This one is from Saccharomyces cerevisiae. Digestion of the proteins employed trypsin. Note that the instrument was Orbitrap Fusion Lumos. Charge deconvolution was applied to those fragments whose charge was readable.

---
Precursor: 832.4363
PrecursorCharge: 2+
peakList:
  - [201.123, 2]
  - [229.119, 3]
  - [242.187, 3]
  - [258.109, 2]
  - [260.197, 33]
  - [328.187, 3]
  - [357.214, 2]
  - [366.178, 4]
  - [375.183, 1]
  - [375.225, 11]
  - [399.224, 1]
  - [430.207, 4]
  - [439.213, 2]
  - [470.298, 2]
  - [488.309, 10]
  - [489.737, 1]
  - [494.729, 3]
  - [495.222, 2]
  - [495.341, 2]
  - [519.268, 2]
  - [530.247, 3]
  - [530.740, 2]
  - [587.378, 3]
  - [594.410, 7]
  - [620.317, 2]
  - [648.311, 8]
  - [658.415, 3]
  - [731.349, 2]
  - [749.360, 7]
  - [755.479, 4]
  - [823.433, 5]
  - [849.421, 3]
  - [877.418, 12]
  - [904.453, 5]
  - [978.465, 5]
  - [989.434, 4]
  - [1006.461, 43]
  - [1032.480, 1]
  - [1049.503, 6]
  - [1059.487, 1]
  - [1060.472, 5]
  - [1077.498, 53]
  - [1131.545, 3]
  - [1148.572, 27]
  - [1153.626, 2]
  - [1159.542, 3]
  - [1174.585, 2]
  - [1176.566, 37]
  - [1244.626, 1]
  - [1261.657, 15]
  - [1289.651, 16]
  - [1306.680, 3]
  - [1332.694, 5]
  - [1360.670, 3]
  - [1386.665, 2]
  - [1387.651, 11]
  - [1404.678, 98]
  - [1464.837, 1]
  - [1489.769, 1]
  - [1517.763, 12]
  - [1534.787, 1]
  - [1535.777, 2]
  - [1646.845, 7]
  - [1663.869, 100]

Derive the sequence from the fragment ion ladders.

Charge 2+ and m/z 832.4363 put the neutral mass of the precursor at 1662.858 Da.

y series (read from the C-terminus; start 19.018, water plus a proton):
y2 260.197: +241.179 = perhaps K + L/I (order unknown)
y3 375.225: +115.028 = D
y4 488.309: +113.084 = L/I
y5 587.378: +99.069 = V
y6 658.415: +71.037 = A
Delta (MH+ - last y): 1005.45 = an unread stretch

b ladder, read from the N-terminal end, beginning with a proton (1.007):
b? 519.268: +518.261 = an unread stretch
b? 648.311: +129.043 = E
b? 749.360: +101.049 = T
b? 877.418: +128.058 = Q
b? 1006.461: +129.043 = E
b? 1077.498: +71.037 = A
b? 1176.566: +99.068 = V
b? 1289.651: +113.085 = L/I
b? 1404.678: +115.027 = D
b? 1517.763: +113.085 = L/I
Interval from the last b ion to the full peptide (MH+ less H2O): 128.09 = K

Putting the steps together: {518.261}ETQEAVLDLK. This is not a full sequence. Leu and Ile weigh the same, so both are written L.

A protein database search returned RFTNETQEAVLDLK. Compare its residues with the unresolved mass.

518.261: RFTN, 518.260 by calculation
Total: 1662.858 Da calculated, 1662.858 Da from the precursor.

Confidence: 0.99
Peaks accounted for: 201.123 [int. LD-CO], 229.119 [int. LD], 242.187 [y_2-H2O], 258.109 [int. QE], 260.197 [y_2], 328.187 [int. VLD], 357.214 [y_3-H2O], 375.225 [y_3], 399.224 [int. AVLD], 430.207 [b_7-H2O 2+], 439.213 [b_7 2+], 470.298 [y_4-H2O], 488.309 [y_4], 494.729 [b_8-H2O 2+], 495.222 [b_8-NH3 2+], 519.268 [b_4], 530.247 [b_9-H2O 2+], 530.740 [b_9-NH3 2+], 587.378 [y_5], 620.317 [a_5], 648.311 [b_5], 658.415 [y_6], 731.349 [b_6-H2O], 749.360 [b_6], 823.433 [precursor-H2O 2+], 849.421 [a_7], 877.418 [b_7], 978.465 [a_8], 989.434 [b_8-NH3], 1006.461 [b_8], 1049.503 [a_9], 1059.487 [b_9-H2O], 1060.472 [b_9-NH3], 1077.498 [b_9], 1148.572 [a_10], 1159.542 [b_10-NH3], 1176.566 [b_10], 1261.657 [a_11], 1289.651 [b_11], 1386.665 [b_12-H2O], 1387.651 [b_12-NH3], 1404.678 [b_12], 1489.769 [y_13-H2O], 1517.763 [b_13], 1663.869 [precursor]